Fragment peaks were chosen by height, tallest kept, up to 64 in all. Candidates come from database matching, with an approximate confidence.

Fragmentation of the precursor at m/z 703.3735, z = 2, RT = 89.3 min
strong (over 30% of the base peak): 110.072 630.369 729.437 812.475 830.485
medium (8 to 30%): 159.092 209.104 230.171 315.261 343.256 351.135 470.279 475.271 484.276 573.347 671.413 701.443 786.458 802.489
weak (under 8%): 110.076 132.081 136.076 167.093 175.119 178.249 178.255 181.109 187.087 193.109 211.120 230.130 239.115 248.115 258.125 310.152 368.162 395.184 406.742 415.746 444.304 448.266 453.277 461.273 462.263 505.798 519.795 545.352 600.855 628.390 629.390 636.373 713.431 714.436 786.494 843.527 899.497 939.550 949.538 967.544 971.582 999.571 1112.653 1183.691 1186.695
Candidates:
  (tmt)-ITEGVTHAWY 99%
Modifications: a TMT 6/10/11-plex tag on the N-terminus
Chemical formula: C63[13C]4H97N14[15N]O18
Error: +6.0 ppm
Organism: Desulfitobacterium hafniense
Neutral mass: 1404.732 Da
Peptide ends: one end was not made by the enzyme
Order taken from the database: W9-Y10
Ions assigned:
110.072	immonium H
136.076	immonium Y
159.092	immonium W
181.109	int. HA-CO
209.104	int. HA
211.120	int. TH-CO
230.130	int. AW-CO
230.171	tag ion
239.115	int. TH
258.125	int. AW
310.152	int. THA
315.261	a1
343.256	b1
368.162	y2
395.184	int. HAW
444.304	b2
475.271	b7-H2O(2+)
484.276	b7(2+)
519.795	b8(2+)
545.352	a3
573.347	b3
630.369	b4
701.443	a5
729.437	b5
802.489	a6
812.475	b6-H2O
830.485	b6
939.550	a7
949.538	b7-H2O
967.544	b7

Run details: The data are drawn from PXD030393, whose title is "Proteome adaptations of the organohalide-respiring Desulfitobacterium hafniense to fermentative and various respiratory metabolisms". Sampled organism(s): Desulfitobacterium hafniense DCB-2. Recorded for this sample: strain: DCB-2; material: cells; extract: OFF-Gel peptide fraction; fraction: 04. The proteins had been digested by trypsin. Spectra from Orbitrap Fusion Lumos, fragmentation method HCD.